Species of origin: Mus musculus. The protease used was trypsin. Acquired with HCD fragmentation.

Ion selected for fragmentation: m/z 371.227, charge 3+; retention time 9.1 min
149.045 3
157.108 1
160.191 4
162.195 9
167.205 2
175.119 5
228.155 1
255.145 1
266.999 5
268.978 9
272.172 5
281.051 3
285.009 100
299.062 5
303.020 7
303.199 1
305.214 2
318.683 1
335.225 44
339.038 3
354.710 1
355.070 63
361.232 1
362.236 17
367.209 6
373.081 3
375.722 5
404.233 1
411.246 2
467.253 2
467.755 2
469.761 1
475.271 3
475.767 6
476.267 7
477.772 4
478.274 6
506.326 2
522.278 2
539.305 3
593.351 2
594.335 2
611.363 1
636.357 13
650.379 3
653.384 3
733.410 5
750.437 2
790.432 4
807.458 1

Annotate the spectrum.
y1-H2O	157.108
y1	175.119
y2-NH3	255.145
y2	272.172
intact tag	305.214
y5-NH3^2	318.683
b1	362.236
y6-NH3^2	367.209
y6^2	375.722
y3-NH3	411.246
y4-NH3	539.305
y5-NH3	636.357
y5	653.384
y6-NH3	733.410
y6	750.437

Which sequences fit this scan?
1. (tmtpro)-GPPQRPR (prob. 98%)

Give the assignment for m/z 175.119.
It is y1 at m/z 175.119: the last residue (R), charge 1+.